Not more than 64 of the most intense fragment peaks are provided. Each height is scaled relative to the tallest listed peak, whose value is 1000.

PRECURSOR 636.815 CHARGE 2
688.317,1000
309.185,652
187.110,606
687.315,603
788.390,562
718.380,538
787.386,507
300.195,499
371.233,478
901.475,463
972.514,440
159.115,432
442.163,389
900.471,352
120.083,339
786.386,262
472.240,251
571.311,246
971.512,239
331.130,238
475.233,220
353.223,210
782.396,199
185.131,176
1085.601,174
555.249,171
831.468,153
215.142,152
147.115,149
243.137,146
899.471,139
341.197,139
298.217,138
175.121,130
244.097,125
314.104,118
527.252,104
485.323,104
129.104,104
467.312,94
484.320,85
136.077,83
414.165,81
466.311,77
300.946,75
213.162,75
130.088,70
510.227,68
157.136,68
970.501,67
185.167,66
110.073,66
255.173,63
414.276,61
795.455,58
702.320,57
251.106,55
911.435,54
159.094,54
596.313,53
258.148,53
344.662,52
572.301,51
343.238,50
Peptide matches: {"(pyro)-QSDQIFVMGHK": "99%"}
Modified residues: cyclisation to pyroglutamate on the N-terminus | Molecular formula: C56H85N15O17S | Theoretical neutral mass: 1271.5969 Da | Intensity explained: 22% | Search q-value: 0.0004 | Measured neutral mass: 1271.615 Da
Interpreted peaks:
688.317,1000 [?]
309.185,652 [?]
187.110,606 [?]
687.315,603 [?]
788.390,562 [?]
718.380,538 [y6]
787.386,507 [?]
300.195,499 [?]
371.233,478 [?]
901.475,463 [?]
972.514,440 [?]
159.115,432 [?]
442.163,389 [b4]
900.471,352 [?]
120.083,339 [imm F]
786.386,262 [?]
472.240,251 [y4]
571.311,246 [y5]
971.512,239 [?]
331.130,238 [?]
475.233,220 [?]
353.223,210 [?]
782.396,199 [?]
185.131,176 [?]
1085.601,174 [?]
555.249,171 [b5]
831.468,153 [y7]
215.142,152 [?]
147.115,149 [y1]
243.137,146 [?]
899.471,139 [?]
341.197,139 [y3]
298.217,138 [?]
175.121,130 [?]
244.097,125 [?]
314.104,118 [b3]
527.252,104 [a5]
485.323,104 [?]
129.104,104 [y1-H2O]
467.312,94 [?]
484.320,85 [?]
136.077,83 [?]
414.165,81 [a4]
466.311,77 [?]
300.946,75 [?]
213.162,75 [?]
130.088,70 [y1-NH3]
510.227,68 [?]
157.136,68 [?]
970.501,67 [?]
185.167,66 [?]
110.073,66 [imm H]
255.173,63 [?]
414.276,61 [?]
795.455,58 [?]
702.320,57 [b6]
251.106,55 [?]
911.435,54 [?]
159.094,54 [?]
596.313,53 [?]
258.148,53 [?]
344.662,52 [?]
572.301,51 [?]
343.238,50 [?]
Apparently also in the isolation window: SVLAIVPDNGER, charge 2, m/z 635.35; its peaks: y1 175.121, b2 187.110, b3 300.195, b4 371.233, y4 475.233, b5 484.320, y6 687.315, y7 786.386, y8 899.471

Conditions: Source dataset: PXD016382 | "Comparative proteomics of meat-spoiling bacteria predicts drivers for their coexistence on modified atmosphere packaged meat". Proteolysis was carried out with trypsin. Fragmentation by HCD; spectra measured on Q Exactive HF-X.